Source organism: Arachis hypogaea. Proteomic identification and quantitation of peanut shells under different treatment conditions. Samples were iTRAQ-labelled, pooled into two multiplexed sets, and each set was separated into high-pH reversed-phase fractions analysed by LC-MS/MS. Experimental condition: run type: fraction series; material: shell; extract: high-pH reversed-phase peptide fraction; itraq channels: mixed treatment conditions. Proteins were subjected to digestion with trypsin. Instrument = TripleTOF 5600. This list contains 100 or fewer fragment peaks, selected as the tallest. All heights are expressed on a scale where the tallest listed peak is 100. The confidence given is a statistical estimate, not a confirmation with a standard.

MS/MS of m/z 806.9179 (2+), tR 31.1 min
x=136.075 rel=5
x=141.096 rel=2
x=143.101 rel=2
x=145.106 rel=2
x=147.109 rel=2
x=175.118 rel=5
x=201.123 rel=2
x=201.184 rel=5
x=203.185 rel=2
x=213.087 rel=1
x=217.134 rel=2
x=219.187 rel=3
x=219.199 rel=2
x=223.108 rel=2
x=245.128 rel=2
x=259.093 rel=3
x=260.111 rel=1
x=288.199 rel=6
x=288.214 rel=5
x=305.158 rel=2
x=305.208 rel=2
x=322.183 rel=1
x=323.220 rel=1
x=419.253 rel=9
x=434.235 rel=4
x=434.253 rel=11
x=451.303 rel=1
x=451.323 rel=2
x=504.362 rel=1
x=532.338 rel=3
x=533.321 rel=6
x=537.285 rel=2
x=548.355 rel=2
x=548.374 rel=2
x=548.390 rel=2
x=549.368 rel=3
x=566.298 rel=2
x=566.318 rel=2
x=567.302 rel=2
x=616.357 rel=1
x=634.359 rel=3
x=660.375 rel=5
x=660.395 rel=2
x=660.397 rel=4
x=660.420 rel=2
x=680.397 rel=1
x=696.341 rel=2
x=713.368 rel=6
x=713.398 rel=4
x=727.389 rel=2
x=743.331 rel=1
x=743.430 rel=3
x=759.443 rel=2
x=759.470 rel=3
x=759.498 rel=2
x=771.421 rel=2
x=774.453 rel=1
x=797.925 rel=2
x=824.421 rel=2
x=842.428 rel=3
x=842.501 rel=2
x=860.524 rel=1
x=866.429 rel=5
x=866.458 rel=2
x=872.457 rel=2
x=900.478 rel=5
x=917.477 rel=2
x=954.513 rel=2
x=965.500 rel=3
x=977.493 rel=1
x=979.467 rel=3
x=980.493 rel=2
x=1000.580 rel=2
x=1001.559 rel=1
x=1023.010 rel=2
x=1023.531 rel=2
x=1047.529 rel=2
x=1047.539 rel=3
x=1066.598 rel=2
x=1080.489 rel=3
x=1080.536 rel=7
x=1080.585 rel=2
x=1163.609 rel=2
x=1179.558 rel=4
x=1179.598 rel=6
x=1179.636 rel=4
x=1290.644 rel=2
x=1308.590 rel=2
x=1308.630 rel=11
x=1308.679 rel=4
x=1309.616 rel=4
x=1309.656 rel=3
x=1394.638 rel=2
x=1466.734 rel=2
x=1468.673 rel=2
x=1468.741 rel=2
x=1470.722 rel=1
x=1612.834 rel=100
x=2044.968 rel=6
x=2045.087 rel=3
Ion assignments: 175.118 (y1+) | 305.158 (y2-NH3+) | 322.183 (y2+) | 434.253 (b1+) | 533.321 (b2+) | 566.318 (y4+) | 616.357 (b3-H2O+) | 696.341 (y5-NH3+) | 713.368 (y5+) | 743.430 (a4+) | 771.421 (b4+) | 797.925 (prec-H2O++) | 824.421 (y6-H2O+) | 842.428 (y6+) | 900.478 (b5+) | 979.467 (y7+) | 1047.539 (b6+) | 1080.536 (y8+) | 1179.598 (y9+) | 1612.834 (prec+)
What it could be: {"[iTRAQ8plex]-EVTHEFPFFR": "confident"}
PTMs: an iTRAQ 8-plex tag on the N-terminus
Formula: C70[13C]7H109N18[15N]O19
Precursor mass error: -8.7 ppm
Explained intensity: 45%
Observed mass: 1611.821 Da
Residues whose order the peaks leave open: P7-F8